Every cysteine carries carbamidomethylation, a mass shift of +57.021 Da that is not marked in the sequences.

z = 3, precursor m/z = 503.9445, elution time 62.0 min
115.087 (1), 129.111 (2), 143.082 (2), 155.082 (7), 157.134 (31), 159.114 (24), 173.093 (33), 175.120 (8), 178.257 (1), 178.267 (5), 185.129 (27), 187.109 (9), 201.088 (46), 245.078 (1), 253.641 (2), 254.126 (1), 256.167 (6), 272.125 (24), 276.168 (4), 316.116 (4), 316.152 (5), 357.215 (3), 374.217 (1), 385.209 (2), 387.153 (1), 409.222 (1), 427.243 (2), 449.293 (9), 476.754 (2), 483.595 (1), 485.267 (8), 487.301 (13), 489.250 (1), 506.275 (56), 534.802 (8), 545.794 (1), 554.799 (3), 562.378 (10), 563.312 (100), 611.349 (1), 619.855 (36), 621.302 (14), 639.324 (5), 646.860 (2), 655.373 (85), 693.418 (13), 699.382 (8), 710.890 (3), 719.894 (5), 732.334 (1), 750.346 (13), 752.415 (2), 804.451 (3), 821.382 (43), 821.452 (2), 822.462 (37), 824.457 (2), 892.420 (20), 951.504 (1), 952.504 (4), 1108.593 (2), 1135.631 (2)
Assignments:
mz,ion
173.093,a2
175.120,y1
201.088,b2
272.125,b3
357.215,a4
374.217,y3
385.209,b4
427.243,internal GVNR
476.754,y8-NH3^2
485.267,y8^2
487.301,y4
534.802,y9^2
554.799,y10-NH3^2
563.312,y10^2
619.855,y11^2
646.860,y12-NH3^2
655.373,y12^2
699.382,y6
710.890,y13-H2O^2
719.894,y13^2
952.504,y8-NH3
1108.593,y10-NH3
Likeliest peptide: AEAIGVNRPDIAQR [firm, 99%]
Modifications: none
Molecular formula: C63H108N22O21
Calculated monoisotopic mass: 1508.8059 Da
Backbone bonds with an ion: 10 of 13
From protein: Probable quinone oxidoreductase protein (RHE_CH01141, Q2KB38)
Protein's organism: Rhizobium etli
Measured neutral mass: 1508.812 Da
Apparently also in the isolation window: LAAEDPSFR (2+, m/z 503.26): b2 185.129, b3 256.167, y3 409.222, y4 506.275, y5 621.302, y6 750.346, y7 821.382, y8 892.420

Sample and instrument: The sample is from Rhizobium etli CFN 42. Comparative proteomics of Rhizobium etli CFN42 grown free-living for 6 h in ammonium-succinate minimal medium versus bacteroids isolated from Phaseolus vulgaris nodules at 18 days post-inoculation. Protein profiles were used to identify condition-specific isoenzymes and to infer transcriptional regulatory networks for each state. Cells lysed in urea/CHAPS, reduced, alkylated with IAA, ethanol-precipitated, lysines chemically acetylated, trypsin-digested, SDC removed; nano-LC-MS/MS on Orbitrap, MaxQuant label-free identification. Sample conditions: strain: CFN42; material: bacteroids from root nodules; setting: symbiosis with Phaseolus vulgaris; time: 18 days post-inoculation. Protease: trypsin. Acquired on LTQ with HCD.